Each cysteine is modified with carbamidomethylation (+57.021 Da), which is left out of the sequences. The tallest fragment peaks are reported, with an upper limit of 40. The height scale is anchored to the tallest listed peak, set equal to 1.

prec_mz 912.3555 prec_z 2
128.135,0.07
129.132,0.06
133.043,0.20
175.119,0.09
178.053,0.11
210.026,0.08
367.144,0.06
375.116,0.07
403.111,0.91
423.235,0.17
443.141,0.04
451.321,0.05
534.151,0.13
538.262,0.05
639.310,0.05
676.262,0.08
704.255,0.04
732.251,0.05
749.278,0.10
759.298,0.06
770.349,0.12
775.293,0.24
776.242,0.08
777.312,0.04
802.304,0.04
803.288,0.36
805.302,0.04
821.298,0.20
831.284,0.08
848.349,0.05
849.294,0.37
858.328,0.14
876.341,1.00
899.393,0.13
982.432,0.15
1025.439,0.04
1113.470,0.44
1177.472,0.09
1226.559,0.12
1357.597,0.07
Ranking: {"(-17.03)-QMCMIM(+15.99)MEMTDFTR": "70%", "(-17.03)-QMCMIMM(+15.99)EMTDFTR": "30%"}
These differ only in where the modification sits.
Precursor neutral mass: 1822.696 Da
Annotation (best match): immonium C(cam) 133.043 | y1 175.119 | a3 375.116 | b3 403.111 | y3 423.235 | b4 534.151 | y4 538.262 | y5 639.310 | y6 770.349 | y7 899.393 | y9-CH4SO 1113.470 | y9 1177.472 | y10-CH4SO 1226.559 | y11-CH4SO 1357.597

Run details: Organisms in this study: Acyrthosiphon pisum and Mus musculus. Sample conditions: material: tissue membrane protein fraction (pooled TMT mix of six tissues); tmt channels: kidney, heart, brain, liver, brown adipose tissue, white adipose tissue (2 replicates each), tissue mixture; extract: SDC-ACE enriched de-palmitoylated peptides; method: TMTpro labelling, high pH RP fractionation, Orbitrap Exploris 480, HCD; fraction: high pH fraction 01. Peptides were produced with trypsin as the protease. Peptides were fragmented with HCD.